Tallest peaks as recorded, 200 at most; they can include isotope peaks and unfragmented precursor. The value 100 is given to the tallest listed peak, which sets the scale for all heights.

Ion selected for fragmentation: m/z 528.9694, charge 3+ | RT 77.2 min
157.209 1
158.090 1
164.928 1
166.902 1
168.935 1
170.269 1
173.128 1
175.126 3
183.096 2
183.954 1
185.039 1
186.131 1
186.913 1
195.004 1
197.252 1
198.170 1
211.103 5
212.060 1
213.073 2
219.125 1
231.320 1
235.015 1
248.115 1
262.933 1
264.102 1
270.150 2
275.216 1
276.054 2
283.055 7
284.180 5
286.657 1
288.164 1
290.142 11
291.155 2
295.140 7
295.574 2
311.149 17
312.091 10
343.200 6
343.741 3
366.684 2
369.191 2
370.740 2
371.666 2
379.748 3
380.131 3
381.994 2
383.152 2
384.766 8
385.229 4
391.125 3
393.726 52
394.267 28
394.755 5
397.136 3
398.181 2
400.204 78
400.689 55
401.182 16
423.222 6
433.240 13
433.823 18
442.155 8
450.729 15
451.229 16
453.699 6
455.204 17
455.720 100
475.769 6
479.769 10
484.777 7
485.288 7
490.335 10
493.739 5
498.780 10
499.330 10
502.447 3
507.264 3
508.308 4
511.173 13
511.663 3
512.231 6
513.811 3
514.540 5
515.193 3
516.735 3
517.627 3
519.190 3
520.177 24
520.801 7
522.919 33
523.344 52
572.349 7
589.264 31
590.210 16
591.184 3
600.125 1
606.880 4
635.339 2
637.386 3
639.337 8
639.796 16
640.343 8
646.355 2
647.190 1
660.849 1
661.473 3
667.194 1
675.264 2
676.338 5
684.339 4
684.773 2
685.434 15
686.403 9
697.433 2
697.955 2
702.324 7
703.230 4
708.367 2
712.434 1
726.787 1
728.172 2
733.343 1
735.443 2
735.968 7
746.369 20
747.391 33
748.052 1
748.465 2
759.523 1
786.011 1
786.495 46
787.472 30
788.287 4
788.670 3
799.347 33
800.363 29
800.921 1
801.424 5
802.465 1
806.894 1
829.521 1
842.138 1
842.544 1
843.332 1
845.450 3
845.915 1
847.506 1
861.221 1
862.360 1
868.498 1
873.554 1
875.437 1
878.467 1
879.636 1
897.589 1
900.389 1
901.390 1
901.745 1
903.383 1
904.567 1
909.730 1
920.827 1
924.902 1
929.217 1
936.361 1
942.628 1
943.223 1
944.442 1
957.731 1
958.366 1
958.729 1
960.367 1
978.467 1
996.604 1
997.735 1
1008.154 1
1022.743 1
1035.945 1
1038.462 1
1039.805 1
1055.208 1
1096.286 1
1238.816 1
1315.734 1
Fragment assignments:
- y2 +DR, 290.142
- y5 +PSD, 589.264
- y5²⁺, 295.140
- y6 +L, 702.324
- y7²⁺ +P, 400.204
- y8²⁺ +T, 450.729
- y9²⁺ +L, 507.264
- b3 +(+304.21)-LPG, 572.349
- b4 +L, 685.434
- b5 +T, 786.495
- b7 +PL, 996.604
- y1-NH3, 158.090
- y6-H2O, 684.339
- y8²⁺ isotope, 451.229
Best candidate: (+304.21)-LPGLTPLPSDDR, high, 95%
Calculated mass: 1583.8844 Da
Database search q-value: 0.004
Order taken from the database: L1-G3, P8-D10, D11-R12

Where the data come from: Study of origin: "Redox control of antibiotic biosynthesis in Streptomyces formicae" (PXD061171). Source species: Streptomyces formicae. Digestion: trypsin. Note that the data were acquired on Orbitrap Eclipse with CID fragmentation.